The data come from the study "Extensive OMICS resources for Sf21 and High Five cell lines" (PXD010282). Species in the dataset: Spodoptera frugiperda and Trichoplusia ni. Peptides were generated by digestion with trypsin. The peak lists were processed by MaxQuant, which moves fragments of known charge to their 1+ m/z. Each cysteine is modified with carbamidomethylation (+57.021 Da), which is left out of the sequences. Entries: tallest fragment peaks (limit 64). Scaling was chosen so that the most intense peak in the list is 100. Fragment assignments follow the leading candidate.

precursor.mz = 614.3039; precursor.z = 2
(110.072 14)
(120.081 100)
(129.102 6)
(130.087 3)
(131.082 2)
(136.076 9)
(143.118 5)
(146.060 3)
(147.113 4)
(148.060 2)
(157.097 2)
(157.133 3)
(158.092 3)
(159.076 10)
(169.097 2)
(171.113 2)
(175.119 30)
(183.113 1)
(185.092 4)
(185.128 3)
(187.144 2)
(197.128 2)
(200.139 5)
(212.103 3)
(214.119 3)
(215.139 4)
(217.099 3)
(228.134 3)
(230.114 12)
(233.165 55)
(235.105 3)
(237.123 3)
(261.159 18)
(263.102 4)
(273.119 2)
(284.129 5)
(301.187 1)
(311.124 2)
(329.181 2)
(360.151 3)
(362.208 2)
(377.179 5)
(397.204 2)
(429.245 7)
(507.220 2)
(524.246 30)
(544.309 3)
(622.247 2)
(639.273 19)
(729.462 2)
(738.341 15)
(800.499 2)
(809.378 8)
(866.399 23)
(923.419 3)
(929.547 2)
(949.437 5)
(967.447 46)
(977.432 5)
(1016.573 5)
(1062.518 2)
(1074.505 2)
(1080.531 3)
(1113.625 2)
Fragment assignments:
175.119  y1
377.179  y3
524.246  y4
639.273  y5
738.341  y6
809.378  y7
866.399  y8
967.447  y9
1080.531  y10
261.159  b2
362.208  b3
158.092  y1-NH3
273.119  y2-NH3
360.151  y3-NH3
507.220  y4-NH3
622.247  y5-NH3
949.437  y9-H2O
1062.518  y10-H2O
233.165  a2
131.082  internal TG-CO
143.118  internal AV-CO
159.076  internal TG
171.113  internal AV
187.144  internal LT-CO
197.128  internal LT-H2O
212.103  internal TGA-H2O
215.139  internal LT
217.099  internal FS-H2O
228.134  internal GAV
230.114  internal TGA
235.105  internal FS
263.102  internal DF
329.181  internal TGAV
120.081  imm(F)
Sequence: FLTGAVDFSDR (prob. 99%)
Modified residues: none; Formula: C55H82N14O18; Theoretical neutral mass: 1226.5932 Da; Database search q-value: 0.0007; Protein match: Dynactin subunit 2 (LOC118269162, A0A2H1W8L2); Protein positions: 60-70; Observed mass: 1226.593 Da; Order not shown by the fragments: S9-D10